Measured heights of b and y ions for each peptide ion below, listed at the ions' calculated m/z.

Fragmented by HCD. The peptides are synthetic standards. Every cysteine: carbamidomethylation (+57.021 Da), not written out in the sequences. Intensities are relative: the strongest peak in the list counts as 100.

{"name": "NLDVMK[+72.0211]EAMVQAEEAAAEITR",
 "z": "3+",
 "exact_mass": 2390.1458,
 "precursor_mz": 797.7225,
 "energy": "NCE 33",
 "ions": [[175.119,26,"y1"],[228.134,70,"b2"],[276.167,19,"y2"],[343.161,39,"b3"],[387.197,4,"b6++"],[389.251,25,"y3"],[442.230,21,"b4"],[451.718,3,"b7++"],[487.237,7,"b8++"],[518.293,35,"y4"],[573.270,13,"b5"],[589.330,72,"y5"],[602.291,4,"b10++"],[660.367,96,"y6"],[701.839,2,"b12++"],[731.405,89,"y7"],[773.386,11,"b6"],[860.447,76,"y8"],[902.429,20,"b7"],[973.466,45,"b8"],[975.469,8,"y17++"],[989.490,77,"y9"],[1060.527,100,"y10"],[1104.506,25,"b9"],[1188.585,43,"y11"],[1203.575,10,"b10"],[1287.654,17,"y12"],[1418.694,4,"y13"],[1489.732,5,"y14"],[1618.774,4,"y15"]]}

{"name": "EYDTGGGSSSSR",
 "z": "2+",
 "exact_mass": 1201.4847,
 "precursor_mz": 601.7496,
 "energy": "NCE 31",
 "ions": [[175.119,17,"y1"],[262.151,11,"y2"],[293.113,8,"b2"],[347.659,2,"y8++"],[349.183,6,"y3"],[398.183,5,"y9++"],[408.140,4,"b3"],[436.215,14,"y4"],[509.188,3,"b4"],[523.247,11,"y5"],[566.209,1,"b5"],[580.269,27,"y6"],[637.290,40,"y7"],[694.311,100,"y8"],[795.359,36,"y9"],[910.386,46,"y10"],[1028.380,1,"b11"],[1073.449,1,"y11"]]}

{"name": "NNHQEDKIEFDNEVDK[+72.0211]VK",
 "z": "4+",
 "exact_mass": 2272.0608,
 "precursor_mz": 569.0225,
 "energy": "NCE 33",
 "ions": [[147.113,31,"y1"],[246.181,23,"y2"],[330.700,5,"y5++"],[366.152,6,"b3"],[446.297,18,"y3"],[490.233,5,"b8++"],[494.211,5,"b4"],[554.755,7,"b9++"],[561.324,100,"y4"],[623.253,5,"b5"],[628.289,5,"b10++"],[660.393,47,"y5"],[685.802,15,"b11++"],[738.280,11,"b6"],[742.824,7,"b12++"],[789.435,8,"y6"],[807.345,6,"b13++"],[903.478,3,"y7"]]}

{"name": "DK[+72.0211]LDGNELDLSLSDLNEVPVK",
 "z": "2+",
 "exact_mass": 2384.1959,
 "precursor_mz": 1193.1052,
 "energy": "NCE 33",
 "ions": [[147.113,17,"y1"],[246.181,8,"y2"],[316.150,83,"b2"],[343.234,100,"y3"],[429.234,33,"b3"],[442.302,21,"y4"],[544.261,8,"b4"],[571.345,5,"y5"],[601.283,3,"b5"],[685.388,13,"y6"],[715.326,4,"b6"],[798.472,11,"y7"],[844.368,18,"b7"],[913.499,7,"y8"],[957.452,5,"b8"],[1000.531,22,"y9"],[1070.518,1,"b19++"],[1072.479,4,"b9"],[1113.615,15,"y10"],[1185.563,3,"b10"],[1200.647,36,"y11"],[1313.731,17,"y12"],[1428.758,23,"y13"],[1541.842,14,"y14"],[1670.885,6,"y15"],[1784.928,3,"y16"],[1841.949,4,"y17"],[1956.976,4,"y18"]]}

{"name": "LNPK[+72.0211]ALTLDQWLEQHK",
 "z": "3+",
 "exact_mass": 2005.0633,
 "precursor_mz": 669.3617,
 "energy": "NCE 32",
 "ions": [[147.113,100,"y1"],[228.134,25,"b2"],[271.140,1,"y4++"],[284.172,5,"y2"],[325.187,1,"b3"],[327.682,3,"y5++"],[412.230,2,"y3"],[525.303,1,"b4"],[541.273,8,"y4"],[542.265,3,"y8++"],[596.340,1,"b5"],[649.330,2,"y10++"],[654.357,7,"y5"],[705.872,1,"y11++"],[810.472,1,"b7"],[840.436,3,"y6"],[841.449,1,"y13++"],[889.975,4,"y14++"],[968.495,3,"y7"],[1083.522,2,"y8"],[1196.606,1,"y9"],[1297.654,1,"y10"],[1481.775,1,"y12"]]}